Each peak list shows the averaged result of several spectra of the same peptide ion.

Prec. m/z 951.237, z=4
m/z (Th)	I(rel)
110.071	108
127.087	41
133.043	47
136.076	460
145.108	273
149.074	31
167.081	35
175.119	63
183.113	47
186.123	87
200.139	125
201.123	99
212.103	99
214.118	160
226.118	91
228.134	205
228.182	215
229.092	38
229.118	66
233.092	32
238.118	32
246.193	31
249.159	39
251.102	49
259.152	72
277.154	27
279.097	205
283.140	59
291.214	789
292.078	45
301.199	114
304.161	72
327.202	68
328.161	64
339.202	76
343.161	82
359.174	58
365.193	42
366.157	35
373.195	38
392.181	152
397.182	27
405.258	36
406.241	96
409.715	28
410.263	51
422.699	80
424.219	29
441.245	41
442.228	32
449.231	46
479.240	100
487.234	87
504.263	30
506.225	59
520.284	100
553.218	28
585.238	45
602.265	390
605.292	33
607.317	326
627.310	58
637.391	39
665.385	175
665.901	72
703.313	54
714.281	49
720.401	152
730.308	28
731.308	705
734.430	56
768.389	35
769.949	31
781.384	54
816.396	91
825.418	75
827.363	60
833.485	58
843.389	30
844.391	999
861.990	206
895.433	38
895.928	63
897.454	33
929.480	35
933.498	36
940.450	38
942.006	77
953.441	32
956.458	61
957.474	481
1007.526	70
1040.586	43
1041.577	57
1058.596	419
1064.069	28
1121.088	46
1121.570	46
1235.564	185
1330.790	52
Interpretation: [+144.1021]-NNNDELIYDLNVNLMC[+57.0215]PSAHK[+144.1021]PQIISNDK[+144.1021] [very high]
Modifications: an iTRAQ 4-plex tag on the N-terminus, carbamidomethylation on C16, an iTRAQ 4-plex tag on K21 and an iTRAQ 4-plex tag on K29
Elemental formula: C155[13C]9H265N44[15N]3O52S2
Matched intensity: 83%
Ions assigned:
110.071 H immonium
133.043 C(cam) immonium
136.076 Y immonium
145.108 intact tag
183.113 internal-IS-H2O
186.123 internal-NV-CO
200.139 internal-LN-CO
201.123 internal-IS
214.118 internal-NV
226.118 internal-PQ
228.134 internal-LN
229.092 internal-NN
229.118 internal-DL
249.159 internal-IY-CO
251.102 internal-YD-CO
259.152 b1
277.154 internal-IY
279.097 internal-YD
291.214 y1
292.078 internal-MC[+57.0215]
304.161 y4²⁺
327.202 internal-LNV
328.161 internal-NVN
339.202 internal-PQI
343.161 internal-DLN
359.174 internal-NLM
373.195 b2
392.181 internal-IYD
406.241 y2
410.263 internal-HK[+144.1021]
441.245 internal-LNVN
442.228 internal-DLNV
487.234 b3
506.225 internal-YDLN
520.284 y3
585.238 b4-NH3
602.265 b4
607.317 y4
665.385 internal-PSAHK[+144.1021]
665.901 y9²⁺
703.313 a5
714.281 b5-NH3
720.401 y5
731.308 b5
734.430 y10²⁺
769.949 y11²⁺
816.396 a6
827.363 b6-NH3
833.485 y6
844.391 b6
861.990 y13²⁺
929.480 a7
933.498 y14-NH3²⁺
940.450 b7-NH3
942.006 y14²⁺
957.474 b7
1007.526 y15²⁺
1040.586 y8-H2O
1041.577 y8-NH3
1058.596 y8
1064.069 y16²⁺
1121.088 y17²⁺
1235.564 b9
1330.790 y9

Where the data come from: Sample: Plasmodium falciparum. The data were collected using HCD fragmentation.